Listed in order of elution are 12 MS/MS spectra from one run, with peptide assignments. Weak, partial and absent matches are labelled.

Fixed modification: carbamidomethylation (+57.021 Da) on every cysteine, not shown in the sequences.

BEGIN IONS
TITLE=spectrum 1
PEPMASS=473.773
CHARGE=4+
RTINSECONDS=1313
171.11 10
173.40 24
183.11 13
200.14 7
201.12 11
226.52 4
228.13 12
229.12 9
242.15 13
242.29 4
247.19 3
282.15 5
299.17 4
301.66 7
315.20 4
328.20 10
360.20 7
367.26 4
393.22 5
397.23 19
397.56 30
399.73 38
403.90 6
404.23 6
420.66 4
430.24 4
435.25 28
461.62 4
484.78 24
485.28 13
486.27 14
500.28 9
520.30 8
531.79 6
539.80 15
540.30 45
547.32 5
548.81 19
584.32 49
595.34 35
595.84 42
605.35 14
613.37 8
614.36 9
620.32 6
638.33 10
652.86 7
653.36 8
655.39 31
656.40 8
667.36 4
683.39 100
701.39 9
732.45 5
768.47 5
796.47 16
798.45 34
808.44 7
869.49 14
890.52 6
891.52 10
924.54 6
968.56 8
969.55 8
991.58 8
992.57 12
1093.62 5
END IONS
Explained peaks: y5 at 486.27, y6 at 614.36, y7 at 701.39, y8 at 798.45, y8^2 at 399.73, y9 at 869.49, y9^2 at 435.25, y10 at 968.56, y10^2 at 484.78, y11^2 at 548.81, y12^2 at 605.35, y12^3 at 403.90, b6 at 584.32, b7 at 683.39, b8 at 796.47, y6-17^2 at 299.17, y11-18^2 at 539.80, y11-17^2 at 540.30, a7 at 655.39, internal-VA at 171.11, internal-QV-28 at 200.14, internal-QV at 228.13, internal-IQ at 242.15, y12^3 iso1 at 404.23, y10 iso1 at 969.55
Best hit: VRDVGGVIQVAPSKGPGQK
Estimated confidence: near certain, 99%
Calculated monoisotopic mass: 1891.0639 Da
Explained intensity: 57%
From protein: Foldase protein PrsA (prsA, A0A0D8FUV8)
Species: Ferrimicrobium acidiphilum

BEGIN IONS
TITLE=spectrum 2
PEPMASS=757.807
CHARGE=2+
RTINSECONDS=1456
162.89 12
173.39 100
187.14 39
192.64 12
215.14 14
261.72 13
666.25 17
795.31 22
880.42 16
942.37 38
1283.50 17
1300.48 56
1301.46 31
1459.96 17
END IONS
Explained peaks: y5 at 666.25, y7 at 942.37, y10 at 1300.48, b2 at 215.14, a2 at 187.14
Best hit: TIDNEFESDECR
Estimated confidence: very likely, 90%
Calculated monoisotopic mass: 1513.5991 Da
Explained intensity: 41%
From protein: Anti-sigma factor RshA (rshA, A0A0D8FVJ3)
Species: Ferrimicrobium acidiphilum

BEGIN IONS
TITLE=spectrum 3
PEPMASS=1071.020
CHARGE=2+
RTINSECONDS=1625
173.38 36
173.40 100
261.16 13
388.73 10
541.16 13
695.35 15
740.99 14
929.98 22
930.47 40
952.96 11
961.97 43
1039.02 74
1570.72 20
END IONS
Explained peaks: y2 at 261.16, y6 at 695.35, y14 at 1570.72, y18^2 at 961.97, y18-18^2 at 952.96, precursor-64^2 at 1039.02
Best hit: AFPVGVTAGDRYPDM[Oxidation]STVNK
Estimated confidence: toss-up, 60%
Lower-ranked matches: something else (toss-up, 40%)

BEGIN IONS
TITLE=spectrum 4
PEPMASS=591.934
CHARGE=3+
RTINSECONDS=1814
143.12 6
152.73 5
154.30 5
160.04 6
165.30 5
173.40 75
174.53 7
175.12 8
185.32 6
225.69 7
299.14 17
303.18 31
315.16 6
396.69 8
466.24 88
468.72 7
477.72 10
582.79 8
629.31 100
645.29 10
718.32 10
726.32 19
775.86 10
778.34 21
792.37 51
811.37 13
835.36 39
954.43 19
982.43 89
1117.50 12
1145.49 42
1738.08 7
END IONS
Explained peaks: y1 at 175.12, y3 at 303.18, y4 at 466.24, y5 at 629.31, y5^2 at 315.16, y6 at 792.37, y6^2 at 396.69, b6 at 778.34, b7 at 835.36, b8 at 982.43, b9 at 1145.49, a8 at 954.43, a9 at 1117.50
Best hit: YLRDDDGFYYYAGR
Estimated confidence: near certain, 99%
Calculated monoisotopic mass: 1772.7794 Da
Explained intensity: 69%
From protein: Benzoate--CoA ligase (bclA, A0A0D8FXU4)
Species: Ferrimicrobium acidiphilum

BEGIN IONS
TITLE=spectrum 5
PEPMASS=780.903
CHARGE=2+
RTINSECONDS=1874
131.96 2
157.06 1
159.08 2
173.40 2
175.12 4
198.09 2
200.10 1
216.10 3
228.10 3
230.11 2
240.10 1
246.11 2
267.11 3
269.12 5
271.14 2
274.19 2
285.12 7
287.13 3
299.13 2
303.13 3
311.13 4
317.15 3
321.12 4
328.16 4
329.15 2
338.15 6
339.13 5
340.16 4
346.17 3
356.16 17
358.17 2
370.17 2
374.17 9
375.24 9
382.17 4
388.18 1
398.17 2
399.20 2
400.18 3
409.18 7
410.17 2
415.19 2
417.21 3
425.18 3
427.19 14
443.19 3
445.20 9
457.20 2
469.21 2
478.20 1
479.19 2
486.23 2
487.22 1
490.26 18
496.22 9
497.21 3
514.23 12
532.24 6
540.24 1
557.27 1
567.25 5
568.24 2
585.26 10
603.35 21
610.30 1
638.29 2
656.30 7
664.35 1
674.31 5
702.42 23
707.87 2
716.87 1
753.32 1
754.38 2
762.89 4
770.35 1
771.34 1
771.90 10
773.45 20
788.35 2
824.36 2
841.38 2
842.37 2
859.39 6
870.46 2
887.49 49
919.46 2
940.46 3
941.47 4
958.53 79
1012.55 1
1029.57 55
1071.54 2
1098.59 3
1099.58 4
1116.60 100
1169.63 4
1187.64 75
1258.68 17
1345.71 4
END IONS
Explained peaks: y1 at 175.12, y2 at 274.19, y3 at 375.24, y4 at 490.26, y5 at 603.35, y6 at 702.42, y7 at 773.45, y8 at 887.49, y9 at 958.53, y10 at 1029.57, y11 at 1116.60, y12 at 1187.64, y13 at 1258.68, y14 at 1345.71, y15^2 at 716.87, b3 at 216.10, b4 at 303.13, b5 at 374.17, b6 at 445.20, b7 at 532.24, b9 at 674.31, b10 at 788.35, b11 at 859.39, b13 at 1071.54, y8-17 at 870.46, y10-17 at 1012.55, y11-18 at 1098.59, y11-17 at 1099.58, y12-18 at 1169.63, y14-18^2 at 664.35, y15-18^2 at 707.87, b3-18 at 198.09, b4-18 at 285.12, b5-18 at 356.16, b6-18 at 427.19, b7-18 at 514.23, b8-18 at 585.26, b9-18 at 656.30, b10-18 at 770.35, b11-18 at 841.38, b11-17 at 842.37, b12-18 at 940.46, a5 at 346.17, a6 at 417.21, precursor-18^2 at 771.90, internal-AS at 159.08, internal-ASS-18 at 228.10, internal-SAA at 230.11, internal-ASS at 246.11, internal-ASSA at 317.15, internal-AANA at 328.16
Best hit: GASSAASAANAVIDTVR
Estimated confidence: near certain, 99%
Calculated monoisotopic mass: 1559.7903 Da
Explained intensity: 83%
From protein: Malate dehydrogenase (mdh, A0A0D8FV66)
Species: Ferrimicrobium acidiphilum

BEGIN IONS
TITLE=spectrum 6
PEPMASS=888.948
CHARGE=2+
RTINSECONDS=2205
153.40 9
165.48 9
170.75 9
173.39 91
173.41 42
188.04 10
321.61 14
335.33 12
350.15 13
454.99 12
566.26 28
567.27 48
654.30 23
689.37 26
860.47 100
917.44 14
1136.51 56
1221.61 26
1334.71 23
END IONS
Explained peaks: y8 at 860.47, y11 at 1221.61, y12 at 1334.71, b8 at 917.44
Best hit: EIAEIM[Oxidation]DVPLGTVMSR
Estimated confidence: toss-up, 60%
Lower-ranked matches: something else (toss-up, 40%)

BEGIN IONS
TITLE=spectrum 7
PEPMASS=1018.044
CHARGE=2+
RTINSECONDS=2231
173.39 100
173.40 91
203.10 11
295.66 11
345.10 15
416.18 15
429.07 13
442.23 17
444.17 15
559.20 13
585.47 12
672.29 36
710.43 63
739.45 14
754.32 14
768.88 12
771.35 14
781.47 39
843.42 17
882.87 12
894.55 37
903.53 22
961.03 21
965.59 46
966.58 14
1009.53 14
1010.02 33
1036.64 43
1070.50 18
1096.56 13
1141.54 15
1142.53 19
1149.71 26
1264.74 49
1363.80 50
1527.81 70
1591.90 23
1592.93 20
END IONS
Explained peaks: y6 at 710.43, y7 at 781.47, y8 at 894.55, y9 at 965.59, y10 at 1036.64, y11 at 1149.71, y12 at 1264.74, y13 at 1363.80, y15 at 1591.90, b3 at 345.10, b5 at 559.20, b6 at 672.29, b7 at 771.35, b10 at 1070.50, b11 at 1141.54, b7-17 at 754.32, precursor-17^2 at 1009.53, internal-NVDI at 442.23, b11 iso1 at 1142.53
Best hit: DDNVDIVDLAALAPNRPVK
Estimated confidence: near certain, 99%
Calculated monoisotopic mass: 2034.0746 Da
Explained intensity: 52%
From protein: aconitate hydratase (acoA3, A0A0D8FRU2)
Species: Ferrimicrobium acidiphilum

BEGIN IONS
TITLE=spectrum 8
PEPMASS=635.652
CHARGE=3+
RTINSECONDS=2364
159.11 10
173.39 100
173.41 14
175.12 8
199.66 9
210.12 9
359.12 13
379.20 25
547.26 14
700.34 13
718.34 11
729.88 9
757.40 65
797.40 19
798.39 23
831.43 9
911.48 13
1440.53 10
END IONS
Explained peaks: y1 at 175.12, y4 at 547.26, y6 at 757.40, y6^2 at 379.20, b7 at 718.34, b8 at 831.43, b7-18 at 700.34, a2 at 159.11
Best hit: SVAM[Oxidation]ELALTSEPIWADR
Estimated confidence: very likely, 90%
Calculated monoisotopic mass: 1903.9350 Da
Explained intensity: 42%
From protein: Carnitinyl-CoA dehydratase (caiD, A0A0D8FTJ5)
Species: Ferrimicrobium acidiphilum

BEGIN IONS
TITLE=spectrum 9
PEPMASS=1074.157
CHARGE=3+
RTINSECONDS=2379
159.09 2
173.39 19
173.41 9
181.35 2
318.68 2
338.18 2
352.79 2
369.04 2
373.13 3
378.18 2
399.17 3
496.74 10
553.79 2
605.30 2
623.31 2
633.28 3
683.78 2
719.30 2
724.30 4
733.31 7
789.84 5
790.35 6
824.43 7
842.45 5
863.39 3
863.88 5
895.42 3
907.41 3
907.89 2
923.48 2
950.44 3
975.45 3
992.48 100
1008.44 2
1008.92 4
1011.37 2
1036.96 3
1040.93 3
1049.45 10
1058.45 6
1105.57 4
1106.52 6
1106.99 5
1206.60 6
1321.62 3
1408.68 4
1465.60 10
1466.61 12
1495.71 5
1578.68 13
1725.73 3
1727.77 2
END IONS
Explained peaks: y2 at 338.18, y8 at 895.42, y9 at 992.48, y9^2 at 496.74, y10 at 1105.57, y11 at 1206.60, y12 at 1321.62, y13 at 1408.68, y14 at 1495.71, b3 at 399.17, b11^2 at 683.78, b12 at 1465.60, b12^2 at 733.31, b13 at 1578.68, b13^2 at 789.84, b14 at 1725.73, b14^2 at 863.39, b18^2 at 1058.45, y9-17 at 975.45, b12-18^2 at 724.30, b18-18^2 at 1049.45, W immonium at 159.09, b14^2 iso1 at 863.88, b12 iso1 at 1466.61
Best hit: DPWFEM[Oxidation]GDRDTVIFSSDTIPGNESAVYR
Estimated confidence: very likely, 90%
Calculated monoisotopic mass: 3219.4455 Da
Explained intensity: 68%
From protein: Ribonuclease J 1 (rnjA, A0A0D8FVU2)
Species: Ferrimicrobium acidiphilum

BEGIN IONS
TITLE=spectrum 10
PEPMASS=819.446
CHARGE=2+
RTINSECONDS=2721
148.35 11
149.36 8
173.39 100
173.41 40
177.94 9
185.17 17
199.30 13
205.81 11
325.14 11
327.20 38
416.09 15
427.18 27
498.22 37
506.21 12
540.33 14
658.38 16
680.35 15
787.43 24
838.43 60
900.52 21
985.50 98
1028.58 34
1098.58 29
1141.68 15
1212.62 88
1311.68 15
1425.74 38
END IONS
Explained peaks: y5 at 680.35, y7 at 838.43, y8 at 985.50, y9 at 1098.58, y10 at 1212.62, y11 at 1311.68, y12 at 1425.74, b3 at 327.20, a2 at 185.17
Best hit: VINVNLFGTFNMLR
Estimated confidence: near certain, 99%
Calculated monoisotopic mass: 1636.8759 Da
Explained intensity: 49%
From protein: 3-oxoacyl-[acyl-carrier-protein] reductase FabG (fabG1, A0A0D8FXX1)
Species: Ferrimicrobium acidiphilum

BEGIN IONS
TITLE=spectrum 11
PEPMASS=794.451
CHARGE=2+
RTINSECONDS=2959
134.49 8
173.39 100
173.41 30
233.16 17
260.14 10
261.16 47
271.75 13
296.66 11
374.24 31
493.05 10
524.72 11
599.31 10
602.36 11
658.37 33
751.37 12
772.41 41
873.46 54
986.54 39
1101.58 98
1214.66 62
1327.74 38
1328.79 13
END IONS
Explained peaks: y6 at 658.37, y7 at 772.41, y8 at 873.46, y9 at 986.54, y10 at 1101.58, y11 at 1214.66, y12 at 1327.74, b2 at 261.16, b3 at 374.24, b5 at 602.36, a2 at 233.16
Best hit: FLLLDLTNPLAAMR
Estimated confidence: near certain, 99%
Calculated monoisotopic mass: 1586.8854 Da
Explained intensity: 67%
From protein: Methyltransferase type 11 domain-containing protein (FEAC_01470, A0A0D8FY59)
Species: Ferrimicrobium acidiphilum

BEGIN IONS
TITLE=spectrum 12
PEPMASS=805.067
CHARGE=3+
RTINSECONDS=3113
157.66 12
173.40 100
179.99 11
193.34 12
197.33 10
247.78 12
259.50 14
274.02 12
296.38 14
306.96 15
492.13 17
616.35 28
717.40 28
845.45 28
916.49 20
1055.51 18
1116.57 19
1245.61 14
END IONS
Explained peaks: y6 at 616.35, y7 at 717.40, y8 at 845.45, y9 at 916.49, y11 at 1116.57, y12 at 1245.61, b11 at 1055.51
Best hit: GGQDGAIDVELIEEAAQTALDAAR
Estimated confidence: very likely, 90%
Calculated monoisotopic mass: 2412.1769 Da
Explained intensity: 40%
From protein: Sensor histidine kinase DesK (desK2, A0A0D8FT34)
Species: Ferrimicrobium acidiphilum

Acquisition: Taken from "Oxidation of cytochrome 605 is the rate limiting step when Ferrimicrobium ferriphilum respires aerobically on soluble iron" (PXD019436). Sample: Ferrimicrobium acidiphilum DSM 19497. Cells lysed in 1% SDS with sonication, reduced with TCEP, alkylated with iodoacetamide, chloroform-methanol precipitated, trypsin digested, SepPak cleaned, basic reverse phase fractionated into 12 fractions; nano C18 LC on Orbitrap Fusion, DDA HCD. Recorded for this sample: run type: fraction series; strain: DSM 19497; material: cells; fraction: basic reverse phase fraction 09. Cleavage enzyme: trypsin. Spectra were recorded on Orbitrap Fusion using HCD fragmentation.